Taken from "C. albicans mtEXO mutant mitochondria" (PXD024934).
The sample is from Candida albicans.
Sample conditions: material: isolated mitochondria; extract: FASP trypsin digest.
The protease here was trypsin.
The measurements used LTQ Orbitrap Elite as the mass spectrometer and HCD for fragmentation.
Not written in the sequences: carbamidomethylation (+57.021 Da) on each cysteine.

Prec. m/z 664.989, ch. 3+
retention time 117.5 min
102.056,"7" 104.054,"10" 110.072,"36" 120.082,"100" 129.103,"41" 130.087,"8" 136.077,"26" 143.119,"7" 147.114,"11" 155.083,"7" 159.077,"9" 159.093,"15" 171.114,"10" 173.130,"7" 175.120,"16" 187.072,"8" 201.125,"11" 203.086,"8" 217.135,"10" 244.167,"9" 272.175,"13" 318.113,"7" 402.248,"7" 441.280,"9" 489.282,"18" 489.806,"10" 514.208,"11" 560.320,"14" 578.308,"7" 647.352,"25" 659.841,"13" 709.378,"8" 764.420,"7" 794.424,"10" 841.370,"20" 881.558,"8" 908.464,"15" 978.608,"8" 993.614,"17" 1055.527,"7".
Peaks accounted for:
175.120 → y1 +R
402.248 → y4 +GIG
489.282 → y5 +S
560.320 → y6 +A
647.352 → y7 +S
794.424 → y8 +F
908.464 → y10 +GG
1055.527 → y11 +F
514.208 → b4
841.370 → b7 +PMV
143.119 → internal GI-CO
159.077 → internal SA
171.114 → internal GI
104.054 → immonium M
110.072 → immonium H
120.082 → immonium F
Rank 1: NDFHPMVPFGGFSASGIGR
ID confidence: high, 99%
Could also be: none close
Mods: none
Monoisotopic mass: 1991.9312 Da
Bond coverage: 10 of 18
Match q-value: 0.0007
Source protein: Aldehyde dehydrogenase (NAD(P)(+)) (ALD5, A0A1D8PGT5)
Precursor neutral mass: 1991.945 Da
Specificity: one end was not made by the enzyme
Order taken from the database: N1-H4, P5-V7, G16-G18